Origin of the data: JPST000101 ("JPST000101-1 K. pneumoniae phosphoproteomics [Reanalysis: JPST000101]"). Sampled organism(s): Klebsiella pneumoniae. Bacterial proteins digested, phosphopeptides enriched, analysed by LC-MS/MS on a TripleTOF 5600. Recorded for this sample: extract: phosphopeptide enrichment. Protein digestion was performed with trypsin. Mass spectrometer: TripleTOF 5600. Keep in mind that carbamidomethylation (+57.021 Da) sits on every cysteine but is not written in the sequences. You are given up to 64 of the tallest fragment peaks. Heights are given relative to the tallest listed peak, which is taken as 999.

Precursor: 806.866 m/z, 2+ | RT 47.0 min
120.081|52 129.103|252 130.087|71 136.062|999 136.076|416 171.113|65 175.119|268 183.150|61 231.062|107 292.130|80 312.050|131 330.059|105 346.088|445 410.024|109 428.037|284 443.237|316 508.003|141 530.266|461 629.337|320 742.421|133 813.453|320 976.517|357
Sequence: DDDYQYALVSGPNR, confident, 99%
Elemental formula: C69H101N19O26 | Intensity explained: 59% | Bond coverage: 9 of 13 | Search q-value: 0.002 | Specificity: one end was not made by the enzyme | Order not shown by the fragments: Y4-Q5, G11-N13
Fragment assignments: y1 = 175.119; y4 = 443.237; y5 = 530.266; y6 = 629.337; y7 = 742.421; y8 = 813.453; y9 = 976.517; b2 = 231.062; b3 = 346.088; YQ internal = 292.130; immonium Y = 136.076